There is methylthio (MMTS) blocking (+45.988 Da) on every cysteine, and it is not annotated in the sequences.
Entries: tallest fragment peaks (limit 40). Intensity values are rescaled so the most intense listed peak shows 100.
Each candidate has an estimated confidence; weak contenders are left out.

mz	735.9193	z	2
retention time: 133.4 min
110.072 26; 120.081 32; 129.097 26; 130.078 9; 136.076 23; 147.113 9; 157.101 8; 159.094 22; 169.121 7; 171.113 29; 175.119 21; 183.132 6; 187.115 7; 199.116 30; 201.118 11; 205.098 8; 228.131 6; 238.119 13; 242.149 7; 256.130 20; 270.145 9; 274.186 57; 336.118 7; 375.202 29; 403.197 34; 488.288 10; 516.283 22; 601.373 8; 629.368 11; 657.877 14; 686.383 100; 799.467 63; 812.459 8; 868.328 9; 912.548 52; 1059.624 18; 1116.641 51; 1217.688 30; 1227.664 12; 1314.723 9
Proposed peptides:
#1 GVPTGFILPISDVR	very strong, 99%
Elemental formula: C68H111N17O19
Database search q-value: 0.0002
Protein: Monofunctional C1-tetrahydrofolate synthase, mitochondrial (MTHFD1L, A0A8V0XSP4)
Position in protein: 883-896
Organism: Gallus gallus
Measured neutral mass: 1469.824 Da
Ion assignments:
175.12  y1
274.19  y2
686.38  y6
799.47  y7
912.55  y8
1059.62  y9
1116.64  y10
1217.69  y11
1314.72  y12
657.88  y12 2+
205.10  internal GF
238.12  internal PTG-H2O
256.13  internal PTG
403.20  internal PTGF
516.28  internal PTGFI
629.37  internal PTGFIL
120.08  immonium F

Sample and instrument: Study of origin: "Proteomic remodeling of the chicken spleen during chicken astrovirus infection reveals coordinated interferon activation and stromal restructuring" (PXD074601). Source species: Gallus gallus. Recorded for this sample: strain: specific-pathogen-free White Leghorn; material: spleen; time: 4 days post-infection. Protease: trypsin. What were the spectra measured on? Q Exactive.